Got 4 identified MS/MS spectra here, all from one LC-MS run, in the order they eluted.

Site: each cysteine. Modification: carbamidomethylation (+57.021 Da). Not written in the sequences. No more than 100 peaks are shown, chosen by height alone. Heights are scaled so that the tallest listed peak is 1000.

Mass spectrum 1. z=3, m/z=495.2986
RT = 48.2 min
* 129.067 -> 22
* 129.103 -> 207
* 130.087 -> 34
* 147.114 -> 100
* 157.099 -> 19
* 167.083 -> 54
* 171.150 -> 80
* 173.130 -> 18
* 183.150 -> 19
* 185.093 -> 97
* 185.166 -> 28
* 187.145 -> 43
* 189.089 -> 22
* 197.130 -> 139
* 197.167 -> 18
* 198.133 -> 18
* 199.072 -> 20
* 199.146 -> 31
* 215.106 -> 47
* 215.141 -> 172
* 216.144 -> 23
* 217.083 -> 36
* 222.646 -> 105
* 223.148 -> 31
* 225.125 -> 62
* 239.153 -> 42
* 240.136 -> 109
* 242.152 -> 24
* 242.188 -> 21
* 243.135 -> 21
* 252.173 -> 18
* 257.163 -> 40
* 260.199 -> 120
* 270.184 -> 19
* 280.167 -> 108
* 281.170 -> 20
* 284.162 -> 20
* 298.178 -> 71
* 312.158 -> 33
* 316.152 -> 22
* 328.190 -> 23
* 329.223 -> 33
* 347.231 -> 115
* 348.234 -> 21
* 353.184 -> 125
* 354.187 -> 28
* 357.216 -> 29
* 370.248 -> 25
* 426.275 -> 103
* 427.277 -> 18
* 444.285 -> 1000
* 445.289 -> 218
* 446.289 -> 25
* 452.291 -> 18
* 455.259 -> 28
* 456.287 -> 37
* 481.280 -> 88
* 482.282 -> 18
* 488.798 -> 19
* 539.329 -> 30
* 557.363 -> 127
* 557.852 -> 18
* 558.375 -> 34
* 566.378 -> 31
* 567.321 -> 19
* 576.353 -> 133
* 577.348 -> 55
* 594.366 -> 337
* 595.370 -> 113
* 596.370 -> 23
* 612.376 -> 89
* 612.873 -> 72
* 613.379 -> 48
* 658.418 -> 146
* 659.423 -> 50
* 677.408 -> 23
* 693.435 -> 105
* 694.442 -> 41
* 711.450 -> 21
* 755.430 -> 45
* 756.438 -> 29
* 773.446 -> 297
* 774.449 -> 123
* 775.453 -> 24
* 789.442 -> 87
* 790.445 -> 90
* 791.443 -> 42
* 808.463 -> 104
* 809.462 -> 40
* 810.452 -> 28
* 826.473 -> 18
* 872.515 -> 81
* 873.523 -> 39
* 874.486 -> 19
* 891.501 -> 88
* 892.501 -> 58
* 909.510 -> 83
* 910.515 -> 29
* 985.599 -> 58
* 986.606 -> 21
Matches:
- ELQKLVDTLPSIK 0.99
Fragment matches: 444.285 y4+, 594.366 b5-H2O+, 773.446 y7+, 445.289 y4+ iso1, 129.103 y1-H2O+, 215.141 a2+, 658.418 y6+, 353.184 b3-H2O+, 774.449 y7+ iso1, 260.199 y2+, 347.231 y3+, 595.370 b5-H2O+ iso1, 693.435 b6-H2O+, 222.646 y4++, 808.463 b7-H2O+, 426.275 y4-H2O+, 147.114 y1+, 185.093 internal PS, 612.376 b5+, 481.280 b4-H2O+, 909.510 b8-H2O+, 872.515 y8+, 298.178 b5-NH3++, 225.125 b2-H2O+, 985.599 y9+, 167.083 internal PS-H2O, 659.423 y6+ iso1, 613.379 b5+ iso1, 215.106 internal VD, 755.430 y7-H2O+, 694.442 b6-H2O+ iso1, 809.462 b7-H2O+ iso1, 257.163 internal QK, 873.523 y8+ iso1, 456.287 internal KLVD, 217.083 internal DT, 130.087 y1-NH3+, 329.223 y3-H2O+, 223.148 y4++ iso1, 756.438 y7-H2O+ iso1, 910.515 b8-H2O+ iso1, 455.259 b8-H2O++, 354.187 b3-H2O+ iso1, 446.289 y4+ iso2, 370.248 internal LQK, 775.453 y7+ iso2, 242.152 internal LQ, 328.190 internal LVD, 596.370 b5-H2O+ iso2, 216.144 a2+ iso1, 189.089 internal DT-CO, 316.152 internal VDT, 243.135 b2+, 242.188 y2-H2O+, 986.606 y9+ iso1, 348.234 y3+ iso1, 711.450 b6+, 199.072 internal DT-H2O, 270.184 y5-H2O++, 157.099 internal PS-CO, 826.473 b7+, 482.282 b4-H2O+ iso1, 427.277 y4-H2O+ iso1

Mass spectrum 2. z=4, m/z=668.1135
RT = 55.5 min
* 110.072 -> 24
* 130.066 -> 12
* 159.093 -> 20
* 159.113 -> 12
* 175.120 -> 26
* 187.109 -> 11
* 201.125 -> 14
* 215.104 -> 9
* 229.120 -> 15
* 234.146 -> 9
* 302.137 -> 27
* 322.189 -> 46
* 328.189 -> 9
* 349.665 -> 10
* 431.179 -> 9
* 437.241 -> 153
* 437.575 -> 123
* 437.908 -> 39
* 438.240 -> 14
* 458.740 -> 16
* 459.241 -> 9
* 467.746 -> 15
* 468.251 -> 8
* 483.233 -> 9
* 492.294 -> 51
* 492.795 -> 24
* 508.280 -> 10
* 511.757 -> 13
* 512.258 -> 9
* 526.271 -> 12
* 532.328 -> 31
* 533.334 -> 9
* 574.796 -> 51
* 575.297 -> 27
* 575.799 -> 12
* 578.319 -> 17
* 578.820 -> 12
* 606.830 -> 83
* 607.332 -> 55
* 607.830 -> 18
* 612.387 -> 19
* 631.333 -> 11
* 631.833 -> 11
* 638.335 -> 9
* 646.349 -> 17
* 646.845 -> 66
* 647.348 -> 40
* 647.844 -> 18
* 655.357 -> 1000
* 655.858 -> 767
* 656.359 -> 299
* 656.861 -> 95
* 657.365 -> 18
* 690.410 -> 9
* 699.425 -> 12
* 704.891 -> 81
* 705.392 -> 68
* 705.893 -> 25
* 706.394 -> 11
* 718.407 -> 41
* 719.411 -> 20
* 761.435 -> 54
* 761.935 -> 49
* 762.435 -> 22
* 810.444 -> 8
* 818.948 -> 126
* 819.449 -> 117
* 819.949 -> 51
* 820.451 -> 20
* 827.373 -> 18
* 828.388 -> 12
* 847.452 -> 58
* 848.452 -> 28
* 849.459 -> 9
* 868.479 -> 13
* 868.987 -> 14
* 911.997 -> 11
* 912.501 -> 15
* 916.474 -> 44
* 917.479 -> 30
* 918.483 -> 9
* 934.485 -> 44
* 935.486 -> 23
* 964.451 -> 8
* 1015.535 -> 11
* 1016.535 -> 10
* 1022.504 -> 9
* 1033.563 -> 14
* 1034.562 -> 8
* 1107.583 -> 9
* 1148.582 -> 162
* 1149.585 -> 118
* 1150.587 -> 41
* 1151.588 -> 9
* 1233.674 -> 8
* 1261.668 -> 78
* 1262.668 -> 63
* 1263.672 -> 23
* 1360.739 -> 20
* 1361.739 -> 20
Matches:
- ALHPLWESVDLVPGGDRQSPINIR 0.99
Fragment matches: 655.357 y12++, 655.858 y12++ iso1, 656.359 y12++ iso2, 1148.582 b10+, 437.241 y12+++, 818.948 y15++, 437.575 y12+++ iso1, 1149.585 b10+ iso1, 819.449 y15++ iso1, 656.861 y12++ iso3, 606.830 y11++, 704.891 y13++, 1261.668 b11+, 705.392 y13++ iso1, 646.845 y12-NH3++, 1262.668 b11+ iso1, 847.452 b7+, 607.332 y11++ iso1, 761.435 y14++, 819.949 y15++ iso2, 574.796 b10++, 492.294 y8++, 761.935 y14++ iso1, 322.189 b3+, 916.474 b8-H2O+, 934.485 b8+, 718.407 b6+, 1150.587 b10+ iso2, 647.348 y12-NH3++ iso1, 437.908 y12+++ iso2, 532.328 b5+, 917.479 b8-H2O+ iso1, 848.452 b7+ iso1, 575.297 b10++ iso1, 302.137 internal SVD, 175.120 y1+, 705.893 y13++ iso2, 110.072 immonium H, 492.795 y8++ iso1, 935.486 b8+ iso1, 1263.672 b11+ iso2, 762.435 y14++ iso2, 159.093 immonium W, 1360.739 b12+, 1361.739 b12+ iso1, 719.411 b6+ iso1, 820.451 y15++ iso3, 612.387 y5+, 647.844 y12-NH3++ iso2, 607.830 y11++ iso2, 578.319 y10++, 646.349 y12-H2O++, 458.740 b8-H2O++, 229.120 internal DL, 912.501 y17++ iso1, 467.746 b8++, 868.987 y16++ iso1, 1033.563 b9+, 201.125 internal DL-CO, 438.240 y12+++ iso3, 868.479 y16++, 526.271 internal PLWE, 575.799 b10++ iso2, 159.113 internal SV-CO, 699.425 y6+, 578.820 y10++ iso1, 911.997 y17++, 631.833 b11++ iso1, 1015.535 b9-H2O+, 706.394 y13++ iso3, 187.109 internal SV, 631.333 b11++, 1016.535 b9-H2O+ iso1, 508.280 b9-H2O++, 215.104 internal VD, 431.179 internal ESVD, 690.410 a6+, 328.189 internal VDL, 849.459 b7+ iso2, 918.483 b8-H2O+ iso2, 1151.588 b10+ iso3, 459.241 b8-H2O++ iso1, 483.233 internal PGGDR, 533.334 b5+ iso1, 1233.674 a11+, 468.251 b8++ iso1, 1034.562 b9+ iso1

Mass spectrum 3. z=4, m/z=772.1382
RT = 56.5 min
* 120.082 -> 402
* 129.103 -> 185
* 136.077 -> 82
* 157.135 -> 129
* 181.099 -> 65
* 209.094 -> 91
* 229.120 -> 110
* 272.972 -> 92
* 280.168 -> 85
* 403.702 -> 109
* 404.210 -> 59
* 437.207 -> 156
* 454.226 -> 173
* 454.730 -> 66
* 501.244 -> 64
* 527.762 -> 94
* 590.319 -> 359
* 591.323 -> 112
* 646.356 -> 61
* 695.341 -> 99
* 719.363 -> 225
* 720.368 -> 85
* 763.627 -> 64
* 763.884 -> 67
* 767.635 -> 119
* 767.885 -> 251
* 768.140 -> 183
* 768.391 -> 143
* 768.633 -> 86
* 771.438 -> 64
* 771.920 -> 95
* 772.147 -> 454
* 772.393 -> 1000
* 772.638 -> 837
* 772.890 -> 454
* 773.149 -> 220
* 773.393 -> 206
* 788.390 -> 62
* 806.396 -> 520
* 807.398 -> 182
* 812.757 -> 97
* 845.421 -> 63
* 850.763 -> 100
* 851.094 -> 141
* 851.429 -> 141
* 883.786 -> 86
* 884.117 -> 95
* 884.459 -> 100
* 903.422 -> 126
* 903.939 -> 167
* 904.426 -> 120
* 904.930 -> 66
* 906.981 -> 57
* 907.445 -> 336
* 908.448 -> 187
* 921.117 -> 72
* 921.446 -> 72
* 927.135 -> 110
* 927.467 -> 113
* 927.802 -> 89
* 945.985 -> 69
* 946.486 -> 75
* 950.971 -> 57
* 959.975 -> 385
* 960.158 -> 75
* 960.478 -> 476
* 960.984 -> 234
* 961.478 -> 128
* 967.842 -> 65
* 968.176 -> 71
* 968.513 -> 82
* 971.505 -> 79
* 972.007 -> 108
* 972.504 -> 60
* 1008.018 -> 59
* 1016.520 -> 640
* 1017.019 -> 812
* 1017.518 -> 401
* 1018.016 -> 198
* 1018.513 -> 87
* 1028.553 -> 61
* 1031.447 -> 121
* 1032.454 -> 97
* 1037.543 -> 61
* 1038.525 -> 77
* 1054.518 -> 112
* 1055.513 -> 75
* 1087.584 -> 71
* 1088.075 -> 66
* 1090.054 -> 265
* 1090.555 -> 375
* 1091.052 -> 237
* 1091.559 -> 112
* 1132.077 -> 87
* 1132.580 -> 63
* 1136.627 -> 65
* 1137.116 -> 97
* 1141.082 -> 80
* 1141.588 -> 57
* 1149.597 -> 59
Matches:
- [Gln->pyro-Glu]-QPVEVDHDQLEQFRTLLFTSEGEKEK 0.99
Fragment matches: 1017.019 b17++ iso1, 1016.520 b17++, 806.396 y7+, 960.478 b16++ iso1, 120.082 immonium F, 1017.518 b17++ iso2, 959.975 b16++, 1090.555 b18++ iso1, 590.319 y5+, 907.445 y8+, 1090.054 b18++, 767.885 precursor-NH3++++, 1091.052 b18++ iso2, 960.984 b16++ iso2, 719.363 y6+, 1018.016 b17++ iso3, 908.448 y8+ iso1, 129.103 y1-H2O+, 768.140 precursor-NH3++++ iso1, 807.398 y7+ iso1, 454.226 y8++, 437.207 b4+, 768.391 precursor-NH3++++ iso2, 851.094 y21+++ iso1, 851.429 y21+++ iso2, 961.478 b16++ iso3, 1031.447 b9+, 767.635 precursor-H2O++++, 591.323 y5+ iso1, 1091.559 b18++ iso3, 1054.518 y9+, 229.120 internal VE, 403.702 y7++, 972.007 y16++ iso1, 850.763 y21+++, 884.459 y22+++ iso2, 1032.454 b9+ iso1, 884.117 y22+++ iso1, 527.762 y9++, 209.094 b2+, 883.786 y22+++, 720.368 y6+ iso1, 280.168 a3+, 1141.082 y19-NH3++, 971.505 y16++, 1055.513 y9+ iso1, 454.730 y8++ iso1, 181.099 a2+, 788.390 y7-H2O+, 972.504 y16++ iso2, 1149.597 y19++, 950.971 b16-H2O++, 1141.588 y19-NH3++ iso1, 906.981 y15++

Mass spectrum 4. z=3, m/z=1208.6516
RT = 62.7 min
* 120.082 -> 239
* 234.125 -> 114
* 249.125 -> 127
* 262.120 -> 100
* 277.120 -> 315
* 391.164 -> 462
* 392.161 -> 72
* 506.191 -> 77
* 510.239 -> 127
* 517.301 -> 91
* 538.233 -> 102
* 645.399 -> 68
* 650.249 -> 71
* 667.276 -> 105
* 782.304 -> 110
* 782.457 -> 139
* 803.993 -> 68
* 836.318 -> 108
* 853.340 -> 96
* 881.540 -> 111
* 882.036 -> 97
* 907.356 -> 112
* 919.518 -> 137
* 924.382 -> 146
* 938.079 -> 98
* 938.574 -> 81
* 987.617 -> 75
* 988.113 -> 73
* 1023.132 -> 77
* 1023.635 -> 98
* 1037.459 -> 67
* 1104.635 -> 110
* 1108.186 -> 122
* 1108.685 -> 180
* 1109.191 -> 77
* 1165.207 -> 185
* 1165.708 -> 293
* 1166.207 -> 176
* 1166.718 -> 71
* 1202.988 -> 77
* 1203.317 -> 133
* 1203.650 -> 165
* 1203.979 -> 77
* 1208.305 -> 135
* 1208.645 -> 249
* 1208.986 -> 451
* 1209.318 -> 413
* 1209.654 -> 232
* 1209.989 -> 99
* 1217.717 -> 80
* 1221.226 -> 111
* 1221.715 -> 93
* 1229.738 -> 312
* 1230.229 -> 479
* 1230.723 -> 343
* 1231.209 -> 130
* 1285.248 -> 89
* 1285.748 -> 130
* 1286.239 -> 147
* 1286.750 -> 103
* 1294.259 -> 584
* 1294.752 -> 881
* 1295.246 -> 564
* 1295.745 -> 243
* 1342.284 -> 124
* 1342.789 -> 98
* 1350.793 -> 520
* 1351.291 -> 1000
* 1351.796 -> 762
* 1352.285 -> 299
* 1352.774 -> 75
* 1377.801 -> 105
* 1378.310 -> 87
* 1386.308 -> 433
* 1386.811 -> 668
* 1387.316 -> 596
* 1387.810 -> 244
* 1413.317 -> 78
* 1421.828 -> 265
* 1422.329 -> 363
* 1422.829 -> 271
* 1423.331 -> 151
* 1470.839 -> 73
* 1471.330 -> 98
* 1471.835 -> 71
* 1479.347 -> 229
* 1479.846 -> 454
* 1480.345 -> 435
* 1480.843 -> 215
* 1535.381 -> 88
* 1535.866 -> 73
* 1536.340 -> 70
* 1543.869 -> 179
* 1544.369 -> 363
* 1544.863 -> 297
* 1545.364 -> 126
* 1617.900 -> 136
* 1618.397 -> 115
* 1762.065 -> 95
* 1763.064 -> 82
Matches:
- FENFEDAALEENGLAVIGVFLKLGKHHKELQK 0.99
Fragment matches: 1351.291 y24++ iso1, 1294.752 y23++ iso1, 1351.796 y24++ iso2, 1386.811 y25++ iso1, 1387.316 y25++ iso2, 1294.259 y23++, 1295.246 y23++ iso2, 1350.793 y24++, 1230.229 y22++ iso1, 391.164 b3+, 1479.846 y27++ iso1, 1480.345 y27++ iso2, 1386.308 y25++, 1544.369 y28++ iso1, 1422.329 y26++ iso1, 1230.723 y22++ iso2, 277.120 b2+, 1229.738 y22++, 1544.863 y28++ iso2, 1165.708 y21++ iso1, 1422.829 y26++ iso2, 1421.828 y26++, 1387.810 y25++ iso3, 1295.745 y23++ iso3, 120.082 immonium F, 1479.347 y27++, 1480.843 y27++ iso3, 1165.207 y21++, 1108.685 y20++ iso1, 1543.869 y28++, 1166.207 y21++ iso2, 1423.331 y26++ iso3, 1286.239 y23-H2O++ iso2, 924.382 b8+, 782.457 y6+, 919.518 y7+, 1285.748 y23-H2O++ iso1, 249.125 a2+, 510.239 a4+, 1545.364 y28++ iso3, 1342.284 y24-NH3++, 1108.186 y20++, 234.125 internal NF-CO, 907.356 b8-NH3+, 1221.226 y22-NH3++, 881.540 y15++, 782.304 b6+, 1104.635 y9+, 836.318 b7-NH3+, 1377.801 y25-NH3++, 667.276 b5+, 1286.750 y23-H2O++ iso3, 538.233 b4+, 262.120 internal NF, 1023.635 y18++ iso1, 1471.330 y27-NH3++ iso1, 1342.789 y24-NH3++ iso1, 938.079 y16++, 882.036 y15++ iso1, 853.340 b7+, 1762.065 y15+, 517.301 y4+, 1285.248 y23-H2O++, 1378.310 y25-NH3++ iso1, 1763.064 y15+ iso1, 938.574 y16++ iso1, 1217.717 y10+, 1413.317 y26-NH3++, 506.191 internal NFED, 1109.191 y20++ iso2, 1023.132 y18++, 987.617 y17++, 1470.839 y27-NH3++, 988.113 y17++ iso1, 1471.835 y27-NH3++ iso2, 650.249 b5-NH3+, 1166.718 y21++ iso3, 645.399 y5+, 1037.459 b9+

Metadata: Source species: Homo sapiens. The enzyme used for digestion was trypsin. Fragmentation by HCD.